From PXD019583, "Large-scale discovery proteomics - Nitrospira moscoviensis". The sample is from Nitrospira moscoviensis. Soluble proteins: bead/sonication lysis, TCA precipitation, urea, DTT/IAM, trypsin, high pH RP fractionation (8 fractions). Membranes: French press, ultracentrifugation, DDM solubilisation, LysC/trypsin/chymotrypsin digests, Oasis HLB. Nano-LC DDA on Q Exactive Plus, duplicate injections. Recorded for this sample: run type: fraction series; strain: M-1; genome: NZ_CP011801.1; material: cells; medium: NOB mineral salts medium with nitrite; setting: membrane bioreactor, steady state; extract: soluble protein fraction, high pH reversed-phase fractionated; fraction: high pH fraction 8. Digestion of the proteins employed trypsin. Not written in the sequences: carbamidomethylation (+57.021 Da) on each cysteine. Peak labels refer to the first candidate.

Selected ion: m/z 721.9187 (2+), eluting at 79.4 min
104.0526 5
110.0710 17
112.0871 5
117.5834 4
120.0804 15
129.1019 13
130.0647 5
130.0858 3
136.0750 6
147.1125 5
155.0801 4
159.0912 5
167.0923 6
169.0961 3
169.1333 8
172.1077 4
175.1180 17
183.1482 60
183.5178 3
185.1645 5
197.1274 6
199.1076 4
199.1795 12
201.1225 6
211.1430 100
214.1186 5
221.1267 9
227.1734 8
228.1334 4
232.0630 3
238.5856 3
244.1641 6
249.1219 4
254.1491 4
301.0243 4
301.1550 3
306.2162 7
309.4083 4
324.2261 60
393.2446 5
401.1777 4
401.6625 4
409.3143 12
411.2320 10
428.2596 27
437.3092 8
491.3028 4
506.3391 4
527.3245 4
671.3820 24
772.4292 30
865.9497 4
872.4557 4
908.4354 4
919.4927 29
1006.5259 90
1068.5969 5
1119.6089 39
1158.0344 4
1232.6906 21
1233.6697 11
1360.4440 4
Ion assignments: y1 +R at 175.1180; y4 +PVG at 428.2596; y5 +V at 527.3245; y7 +GS at 671.3820; y8 +T at 772.4292; y9 +F at 919.4927; y10 +S at 1006.5259; y11 +I at 1119.6089; y12 +L at 1232.6906; b2 +LP at 211.1430; b3 +L at 324.2261; b4 +I at 437.3092; y4-NH3 at 411.2320; b3-H2O at 306.2162; a2 at 183.1482; a4 at 409.3143; VP-CO internal at 169.1333; VP internal at 197.1274; LI-CO internal at 199.1795; IS internal at 201.1225; FT-CO internal at 221.1267; LI internal at 227.1734; FT internal at 249.1219; PVG internal at 254.1491; immonium R-NH3 at 112.0871; immonium F at 120.0804
Peptide matches:
* LPLISFTGSVPVGR, 0.99
Molecular formula: C67H111N17O18
Calculated monoisotopic mass: 1441.8293 Da
Error: -4.5 ppm
Explained intensity: 77%
Bonds covered: 9 of 13
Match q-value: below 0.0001
From protein: aldehyde dehydrogenase (NAD(+)) (NITMOv2_4411, A0A0K2GIL8)
Residues: 236-249
Organism: Nitrospira moscoviensis
Precursor neutral mass: 1441.823 Da